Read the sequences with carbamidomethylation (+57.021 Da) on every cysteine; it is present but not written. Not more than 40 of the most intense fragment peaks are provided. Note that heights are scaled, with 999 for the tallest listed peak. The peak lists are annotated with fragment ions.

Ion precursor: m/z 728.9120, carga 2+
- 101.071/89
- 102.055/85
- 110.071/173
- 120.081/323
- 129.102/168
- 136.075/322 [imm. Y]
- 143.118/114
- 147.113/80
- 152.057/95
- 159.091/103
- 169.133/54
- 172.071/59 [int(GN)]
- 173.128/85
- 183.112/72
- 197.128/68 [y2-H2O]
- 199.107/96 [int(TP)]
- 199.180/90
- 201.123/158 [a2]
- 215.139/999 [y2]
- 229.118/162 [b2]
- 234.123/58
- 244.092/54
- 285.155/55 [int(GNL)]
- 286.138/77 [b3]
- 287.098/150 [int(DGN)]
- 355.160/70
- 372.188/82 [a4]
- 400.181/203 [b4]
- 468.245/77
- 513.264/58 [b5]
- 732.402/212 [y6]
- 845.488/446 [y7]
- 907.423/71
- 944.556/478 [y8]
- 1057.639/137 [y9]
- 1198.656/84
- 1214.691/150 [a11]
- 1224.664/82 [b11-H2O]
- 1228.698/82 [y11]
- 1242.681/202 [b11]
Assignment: IDGNLVIRPYTPV
P(correct): 99%
Modifications: none
Formula: C67H109N17O19
Explained intensity: 69%
Bond coverage: 7 of 12
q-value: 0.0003
Source protein: NADH-cytochrome b5 reductase 3 (Cyb5r3, Q9DCN2)
Observed mass: 1455.809 Da
Cleavage: one end was not made by the enzyme
Order not fixed by the main ion series: I1-D2, R8-T11, P12-V13

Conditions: Organism: Mus musculus. Experimental condition: strain: NOD; material: pancreatic islets. The digesting enzyme was trypsin. The experiment used timsTOF as its mass spectrometer. Fragment peaks have been charge-reduced to 1+ wherever their charge could be determined.